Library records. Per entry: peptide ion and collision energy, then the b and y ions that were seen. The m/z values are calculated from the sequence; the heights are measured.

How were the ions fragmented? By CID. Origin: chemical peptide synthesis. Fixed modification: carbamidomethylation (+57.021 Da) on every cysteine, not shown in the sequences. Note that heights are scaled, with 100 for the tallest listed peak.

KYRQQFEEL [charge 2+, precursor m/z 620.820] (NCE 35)
261.145 [3] "y2"
352.696 [3] "b5²⁺"
390.187 [1] "y3"
426.230 [6] "b6²⁺"
448.267 [7] "b3"
490.751 [34] "b7²⁺"
537.255 [4] "y4"
555.272 [100] "b8²⁺"
556.772 [6] "y8²⁺"
576.325 [8] "b4"
665.314 [1] "y5"
704.384 [14] "b5"
851.452 [13] "b6"
949.474 [7] "y7"
980.495 [17] "b7"
1109.537 [1] "b8"
1112.537 [17] "y8"

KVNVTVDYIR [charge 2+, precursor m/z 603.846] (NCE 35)
175.119 [3] "y1"
228.171 [7] "b2"
288.203 [2] "y2"
342.214 [3] "b3"
378.716 [3] "b7²⁺"
383.708 [1] "y6²⁺"
433.243 [2] "y7²⁺"
441.282 [13] "b4"
451.266 [72] "y3"
490.264 [2] "y8²⁺"
516.790 [4] "b9²⁺"
539.798 [2] "y9²⁺"
542.330 [7] "b5"
566.293 [23] "y4"
641.398 [6] "b6"
665.362 [26] "y5"
756.425 [38] "b7"
766.409 [100] "y6"
865.478 [26] "y7"
919.488 [3] "b8"
979.521 [95] "y8"
1032.572 [5] "b9"
1078.589 [51] "y9"

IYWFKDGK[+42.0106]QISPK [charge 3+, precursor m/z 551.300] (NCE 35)
277.155 [8] "b2"
463.234 [2] "b3"
521.798 [2] "y9²⁺"
595.332 [11] "y10²⁺"
688.372 [100] "y11²⁺"
769.904 [10] "y12²⁺"

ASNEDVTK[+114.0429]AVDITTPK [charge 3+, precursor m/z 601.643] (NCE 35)
244.166 [9] "y2"
273.119 [1] "b3"
337.690 [1] "y6²⁺"
345.213 [31] "y3"
387.224 [5] "y7²⁺"
402.162 [5] "b4"
422.742 [3] "y8²⁺"
446.261 [17] "y4"
480.225 [7] "b8²⁺"
515.744 [24] "b9²⁺"
517.189 [10] "b5"
543.811 [18] "y9²⁺"
559.345 [21] "y5"
565.278 [30] "b10²⁺"
594.335 [13] "y10²⁺"
616.257 [30] "b6"
622.791 [15] "b11²⁺"
643.869 [6] "y11²⁺"
674.372 [100] "y6"
679.333 [11] "b12²⁺"
701.383 [16] "y12²⁺"
717.305 [13] "b7"
729.857 [27] "b13²⁺"
765.904 [15] "y13²⁺"
773.440 [38] "y7"
780.381 [8] "b14²⁺"
822.926 [34] "y14²⁺"
828.907 [3] "b15²⁺"
844.477 [21] "y8"
866.442 [8] "y15²⁺"
959.443 [4] "b8"
1030.480 [10] "b9"
1129.548 [2] "b10"

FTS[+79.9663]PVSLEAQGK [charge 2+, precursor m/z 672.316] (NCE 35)
204.134 [7] "y2"
249.123 [14] "b2"
323.182 [2] "y6²⁺"
332.193 [5] "y3"
366.698 [2] "y7²⁺"
403.230 [36] "y4"
416.122 [42] "b3"
464.759 [10] "y9²⁺"
513.174 [1] "b4"
532.273 [31] "y5"
548.258 [28] "y10²⁺"
598.782 [9] "y11²⁺"
612.243 [19] "b5"
645.357 [52] "y6"
732.389 [100] "y7"
831.457 [6] "y8"
928.510 [96] "y9"
941.402 [2] "b8"
1012.439 [3] "b9"
1095.508 [21] "y10"
1140.497 [8] "b10"
1196.556 [2] "y11"
1197.519 [3] "b11"

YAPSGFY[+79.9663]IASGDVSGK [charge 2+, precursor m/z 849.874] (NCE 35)
291.166 [1] "y3"
390.235 [1] "y4"
562.283 [2] "y6"
623.282 [1] "b6"
649.315 [5] "y7"
720.352 [4] "y8"
732.824 [100] "y14²⁺"
768.343 [2] "y15²⁺"
833.436 [3] "y9"
866.312 [1] "b7"
979.396 [2] "b8"
1050.433 [3] "b9"
1076.466 [4] "y10"
1223.534 [2] "y11"
1280.556 [3] "y12"
1309.514 [1] "b12"
1408.582 [1] "b13"
1464.641 [1] "y14"

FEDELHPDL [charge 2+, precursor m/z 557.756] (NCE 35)
277.118 [35] "b2"
344.182 [20] "y3"
392.145 [7] "b3"
481.241 [12] "y4"
484.222 [1] "y8²⁺"
492.209 [19] "b8²⁺"
521.188 [7] "b4"
594.325 [11] "y5"
634.272 [4] "b5"
723.367 [9] "y6"
771.331 [22] "b6"
838.394 [100] "y7"
967.437 [7] "y8"
983.411 [2] "b8"

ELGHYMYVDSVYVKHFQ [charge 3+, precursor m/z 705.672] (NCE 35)
294.145 [16] "y2"
329.687 [5] "y5²⁺"
411.219 [34] "y6²⁺"
431.204 [19] "y3"
437.214 [4] "b4"
447.694 [3] "b7²⁺"
460.753 [11] "y7²⁺"
497.229 [2] "b8²⁺"
504.269 [56] "y8²⁺"
554.742 [8] "b9²⁺"
559.299 [30] "y4"
561.783 [18] "y9²⁺"
598.258 [8] "b10²⁺"
600.278 [9] "b5"
611.317 [11] "y10²⁺"
647.792 [7] "b11²⁺"
658.367 [42] "y5"
692.848 [8] "y11²⁺"
729.324 [3] "b12²⁺"
731.318 [4] "b6"
758.369 [34] "y12²⁺"
778.858 [2] "b13²⁺"
821.430 [100] "y6"
839.900 [80] "y13²⁺"
842.906 [2] "b14²⁺"
894.381 [23] "b7"
908.430 [10] "y14²⁺"
911.435 [5] "b15²⁺"
920.499 [13] "y7"
936.941 [44] "y15²⁺"
984.969 [45] "b16²⁺"
993.450 [11] "b8"
1007.531 [8] "y8"
1108.477 [8] "b9"
1122.558 [9] "y9"
1195.509 [5] "b10"
1221.626 [1] "y10"
1294.577 [4] "b11"
1457.641 [1] "b12"

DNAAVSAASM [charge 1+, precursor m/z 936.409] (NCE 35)
301.114 [2] "b3"
372.151 [5] "b4"
466.197 [8] "y5"
471.220 [18] "b5"
558.252 [9] "b6"
565.265 [10] "y6"
629.289 [18] "b7"
636.302 [5] "y7"
700.326 [83] "b8"
707.339 [4] "y8"
787.358 [100] "b9"
821.382 [2] "y9"

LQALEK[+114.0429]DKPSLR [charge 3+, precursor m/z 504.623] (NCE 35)
242.150 [8] "b2"
313.187 [3] "b3"
472.288 [4] "y4"
479.277 [2] "y7²⁺"
520.790 [1] "b8²⁺"
543.799 [4] "y8²⁺"
600.383 [10] "y5"
635.859 [100] "y10²⁺"
699.889 [4] "y11²⁺"